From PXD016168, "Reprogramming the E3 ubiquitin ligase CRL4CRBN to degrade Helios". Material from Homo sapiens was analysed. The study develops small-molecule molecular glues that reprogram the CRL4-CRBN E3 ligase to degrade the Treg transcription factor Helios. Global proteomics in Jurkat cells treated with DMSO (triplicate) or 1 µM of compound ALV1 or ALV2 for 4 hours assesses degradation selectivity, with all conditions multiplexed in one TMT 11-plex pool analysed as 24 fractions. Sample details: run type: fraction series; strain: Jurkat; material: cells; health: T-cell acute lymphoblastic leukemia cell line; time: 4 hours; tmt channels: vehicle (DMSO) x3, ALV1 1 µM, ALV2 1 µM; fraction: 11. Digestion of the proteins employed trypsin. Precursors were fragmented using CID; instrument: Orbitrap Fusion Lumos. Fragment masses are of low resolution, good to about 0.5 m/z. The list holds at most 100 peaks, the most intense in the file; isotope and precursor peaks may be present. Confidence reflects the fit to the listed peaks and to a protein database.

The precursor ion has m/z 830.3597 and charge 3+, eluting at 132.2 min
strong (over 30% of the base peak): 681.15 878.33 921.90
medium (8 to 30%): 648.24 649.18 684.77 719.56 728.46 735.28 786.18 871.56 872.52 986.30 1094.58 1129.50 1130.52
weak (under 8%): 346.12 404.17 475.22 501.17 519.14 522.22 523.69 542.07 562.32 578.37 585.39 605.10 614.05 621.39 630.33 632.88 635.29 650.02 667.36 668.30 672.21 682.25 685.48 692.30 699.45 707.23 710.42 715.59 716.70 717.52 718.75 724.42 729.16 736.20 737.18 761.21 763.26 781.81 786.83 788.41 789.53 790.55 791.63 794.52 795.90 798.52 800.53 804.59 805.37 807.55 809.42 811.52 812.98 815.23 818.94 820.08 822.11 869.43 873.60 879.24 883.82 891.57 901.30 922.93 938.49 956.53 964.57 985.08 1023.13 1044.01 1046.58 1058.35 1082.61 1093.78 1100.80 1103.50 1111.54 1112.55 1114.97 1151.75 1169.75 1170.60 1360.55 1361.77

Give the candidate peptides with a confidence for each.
{"[Acetyl]-METDESPSPLPC[Carbamidomethyl]GPAGEAVMESR": "high, 99%"}

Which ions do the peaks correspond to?
b4-H2O at 501.17, b4 at 519.14, y4 at 522.22, y5 at 621.39, b5 at 648.24, y13++ at 681.15, b12-H2O++ at 684.77, y6 at 692.30, y14-H2O++ at 728.46, b6 at 735.28, b6 isotope at 736.20, y15++ at 786.18, y8 at 878.33, y8 isotope at 879.24, y18++ at 921.90, y19++ at 986.30, y10 at 1046.58, b10-H2O at 1111.54, b10 at 1129.50

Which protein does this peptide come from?
Microprocessor complex subunit DGCR8 (DGCR8, Q8WYQ5), residues 1 to 23.